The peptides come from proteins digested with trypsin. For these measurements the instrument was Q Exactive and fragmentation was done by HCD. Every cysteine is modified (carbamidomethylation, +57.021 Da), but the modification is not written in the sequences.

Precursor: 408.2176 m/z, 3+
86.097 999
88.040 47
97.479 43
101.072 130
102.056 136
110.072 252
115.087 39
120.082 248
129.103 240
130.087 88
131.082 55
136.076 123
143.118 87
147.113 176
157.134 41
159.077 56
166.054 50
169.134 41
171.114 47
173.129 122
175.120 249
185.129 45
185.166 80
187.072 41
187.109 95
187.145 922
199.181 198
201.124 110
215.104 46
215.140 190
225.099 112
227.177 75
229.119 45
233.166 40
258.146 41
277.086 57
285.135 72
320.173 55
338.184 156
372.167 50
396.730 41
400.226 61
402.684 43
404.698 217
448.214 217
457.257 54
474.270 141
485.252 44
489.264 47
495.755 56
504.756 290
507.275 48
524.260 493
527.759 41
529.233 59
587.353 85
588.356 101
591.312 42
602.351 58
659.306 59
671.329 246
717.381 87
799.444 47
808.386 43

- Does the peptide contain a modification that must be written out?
  No, there is none to report.

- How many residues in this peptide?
  Length: 10 residues.

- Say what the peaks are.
  175.120: y1, 524.260: y4, 671.329: y5, 808.386: y6, 404.698: y6++, 448.214: y7++, 504.756: y8++, 215.140: b2, 495.755: y8-H2O++, 187.145: a2, 173.129: int(IS-CO), 199.181: int(II-CO), 201.124: int(IS), 225.099: int(SH), 227.177: int(II), 285.135: int(HF), 320.173: int(ISH-H2O), 338.184: int(ISH), 372.167: int(SHF), 485.252: int(ISHF), 86.097: L/I immonium, 88.040: D immonium, 110.072: H immonium, 120.082: F immonium

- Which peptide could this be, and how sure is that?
  * TIISHFPHDR, firm